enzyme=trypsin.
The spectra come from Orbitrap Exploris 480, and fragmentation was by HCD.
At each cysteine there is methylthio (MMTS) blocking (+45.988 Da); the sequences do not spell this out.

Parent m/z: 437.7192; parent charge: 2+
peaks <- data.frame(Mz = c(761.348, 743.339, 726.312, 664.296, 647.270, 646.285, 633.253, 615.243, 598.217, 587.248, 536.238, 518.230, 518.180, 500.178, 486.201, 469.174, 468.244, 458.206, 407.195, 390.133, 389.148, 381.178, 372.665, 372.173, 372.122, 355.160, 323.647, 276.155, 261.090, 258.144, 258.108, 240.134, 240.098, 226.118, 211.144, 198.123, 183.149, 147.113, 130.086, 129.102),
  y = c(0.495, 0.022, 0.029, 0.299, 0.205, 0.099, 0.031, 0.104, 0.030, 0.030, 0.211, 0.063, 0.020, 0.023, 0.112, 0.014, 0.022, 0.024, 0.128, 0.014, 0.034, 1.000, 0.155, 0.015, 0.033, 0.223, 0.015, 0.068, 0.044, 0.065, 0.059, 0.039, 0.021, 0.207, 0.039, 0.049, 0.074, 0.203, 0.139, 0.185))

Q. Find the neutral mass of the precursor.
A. First m/z − 1.00728, then × 2: 873.424 Da.

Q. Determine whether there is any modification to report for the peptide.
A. No modifications to list.

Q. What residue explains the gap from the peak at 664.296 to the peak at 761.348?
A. Difference 97.052, in line with proline (P) (residue mass 97.053).

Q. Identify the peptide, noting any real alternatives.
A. LPQEMEK
Reliability: 99%

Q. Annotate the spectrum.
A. 129.102 is y1-H2O, 130.086 is y1-NH3, 147.113 is y1, 183.149 is a2, 198.123 is int PQ-CO, 211.144 is b2, 226.118 is int PQ, 240.098 is int QE-H2O, 258.108 is int QE, 258.144 is y2-H2O, 261.090 is int EM, 276.155 is y2, 323.647 is y5-H2O++, 355.160 is int PQE, 372.122 is int EME-H2O, 372.173 is y6-H2O++, 372.665 is y6-NH3++, 381.178 is y6++, 389.148 is int QEM, 390.133 is int EME, 407.195 is y3, 468.244 is b4, 486.201 is int PQEM, 518.230 is y4-H2O, 536.238 is y4, 615.243 is int PQEME, 646.285 is y5-H2O, 647.270 is y5-NH3, 664.296 is y5, 743.339 is y6-H2O, 761.348 is y6

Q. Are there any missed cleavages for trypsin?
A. No missed sites.